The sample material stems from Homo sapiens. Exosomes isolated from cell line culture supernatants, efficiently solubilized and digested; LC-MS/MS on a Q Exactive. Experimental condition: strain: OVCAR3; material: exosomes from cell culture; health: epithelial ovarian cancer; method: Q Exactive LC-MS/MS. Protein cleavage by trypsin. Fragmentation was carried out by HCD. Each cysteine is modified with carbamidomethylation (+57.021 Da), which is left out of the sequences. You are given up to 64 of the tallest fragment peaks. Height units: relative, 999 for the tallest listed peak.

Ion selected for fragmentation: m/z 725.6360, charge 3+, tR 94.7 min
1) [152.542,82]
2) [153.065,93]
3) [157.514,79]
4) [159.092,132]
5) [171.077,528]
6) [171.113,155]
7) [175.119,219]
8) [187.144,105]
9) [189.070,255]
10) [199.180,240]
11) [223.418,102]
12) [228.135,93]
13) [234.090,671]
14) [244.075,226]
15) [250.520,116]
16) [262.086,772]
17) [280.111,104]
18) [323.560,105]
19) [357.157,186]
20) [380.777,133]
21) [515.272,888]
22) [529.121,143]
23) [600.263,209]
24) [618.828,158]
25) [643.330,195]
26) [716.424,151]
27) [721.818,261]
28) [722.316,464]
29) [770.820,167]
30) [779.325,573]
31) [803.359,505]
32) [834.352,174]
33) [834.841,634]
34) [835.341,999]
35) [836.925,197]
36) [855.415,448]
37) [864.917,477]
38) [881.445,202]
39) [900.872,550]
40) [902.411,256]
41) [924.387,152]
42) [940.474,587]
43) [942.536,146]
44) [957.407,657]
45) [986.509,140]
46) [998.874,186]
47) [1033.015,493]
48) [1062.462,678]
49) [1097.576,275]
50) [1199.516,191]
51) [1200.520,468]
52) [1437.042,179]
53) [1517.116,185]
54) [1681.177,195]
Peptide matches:
* CTLDQN[Deamidated]GWHCVCQPGWR: 0.99
Elemental formula: C91H131N29O28S3 | Monoisotopic mass: 2173.8880 Da | Share of listed intensity explained: 53% | Bonds covered: 10 of 16 | Species: Homo sapiens | Residues the ladder does not order: C1-T2, D4-Q5, G7-W8, C10-V11, P14-W16
Fragment ions:
mz,ion
175.119,y1
515.272,y4
643.330,y5
803.359,y6
1062.462,y8
1199.516,y9
600.263,y9^2
721.818,y11^2
779.325,y12^2
900.872,y14^2
957.407,y15^2
262.086,b2
770.820,y12-NH3^2
834.841,y13-NH3^2
244.075,b2-H2O
357.157,b3-H2O
234.090,a2
159.092,immonium W
835.341,y13-NH3^2 isotope